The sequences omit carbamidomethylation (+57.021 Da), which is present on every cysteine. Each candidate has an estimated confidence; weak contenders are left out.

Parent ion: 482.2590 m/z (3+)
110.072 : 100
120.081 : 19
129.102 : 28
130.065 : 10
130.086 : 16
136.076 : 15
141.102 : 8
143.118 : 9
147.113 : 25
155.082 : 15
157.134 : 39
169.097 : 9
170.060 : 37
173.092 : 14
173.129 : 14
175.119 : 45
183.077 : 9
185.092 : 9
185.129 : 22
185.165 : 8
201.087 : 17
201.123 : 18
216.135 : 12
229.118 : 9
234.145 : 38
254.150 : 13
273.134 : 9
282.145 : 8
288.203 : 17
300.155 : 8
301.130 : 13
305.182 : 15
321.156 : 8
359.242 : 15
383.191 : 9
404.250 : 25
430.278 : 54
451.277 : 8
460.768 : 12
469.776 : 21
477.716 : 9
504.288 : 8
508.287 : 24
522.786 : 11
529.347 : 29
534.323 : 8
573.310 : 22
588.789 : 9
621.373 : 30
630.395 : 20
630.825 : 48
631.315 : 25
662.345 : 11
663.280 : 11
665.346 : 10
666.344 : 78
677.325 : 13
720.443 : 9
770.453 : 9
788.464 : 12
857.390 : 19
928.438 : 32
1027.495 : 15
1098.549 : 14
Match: IADEDRLLDVASK - 98%
Modified residues: none | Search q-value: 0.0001 | Neutral mass: 1443.755 Da | Residues whose order the peaks leave open: E4-D5, R6-D9
Peak labels: 129.102 y1-18, 130.086 y1-17, 147.113 y1, 157.134 a2, 185.129 b2, 216.135 y2-18, 234.145 y2, 282.145 b3-18, 300.155 b3, 305.182 y3, 404.250 y4, 451.277 y8^2, 573.310 y10^2, 630.825 y11^2, 666.344 y12^2

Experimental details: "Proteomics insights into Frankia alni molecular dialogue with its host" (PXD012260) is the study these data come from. The sample comes from Frankia alni ACN14a. Experimental condition: strain: ACN14a. Peptides were generated by digestion with trypsin. Acquisition instrument: Q Exactive.